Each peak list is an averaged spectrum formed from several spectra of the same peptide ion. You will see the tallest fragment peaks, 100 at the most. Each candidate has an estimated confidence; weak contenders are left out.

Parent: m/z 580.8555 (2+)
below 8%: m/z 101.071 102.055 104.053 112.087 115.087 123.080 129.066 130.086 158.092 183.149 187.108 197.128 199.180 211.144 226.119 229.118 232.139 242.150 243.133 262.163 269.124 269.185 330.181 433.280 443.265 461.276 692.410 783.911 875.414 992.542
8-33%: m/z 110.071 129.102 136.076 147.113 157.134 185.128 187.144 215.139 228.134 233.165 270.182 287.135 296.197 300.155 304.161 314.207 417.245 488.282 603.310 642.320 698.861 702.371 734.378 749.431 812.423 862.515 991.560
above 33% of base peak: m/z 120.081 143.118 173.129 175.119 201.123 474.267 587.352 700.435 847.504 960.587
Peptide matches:
  SLIFLLGLER | 0.99
Modified residues: none
Chemical formula: C55H93N13O14
Calculated mass: 1159.6965 Da
Explained intensity: 61%
Protein match: Probable diguanylate cyclase DgcI (dgcI, P75801)
Ions assigned:
847.504	y7+
201.123	b2+
173.129	a2+
175.119	y1+
474.267	y4+
700.435	y6+
587.352	y5+
120.081	immonium F
960.587	y8+
314.207	b3+
215.139	internal-LE-CO
304.161	y2+
300.155	internal-GLE
287.135	y2-NH3+
417.245	y3+
296.197	b3-H2O+
102.055	immonium E
443.265	b4-H2O+
243.133	internal-LE
461.276	b4+
158.092	y1-NH3+
112.087	immonium R-NH3
433.280	a4+

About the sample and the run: Material from Escherichia coli was analysed. Dissociation method: HCD.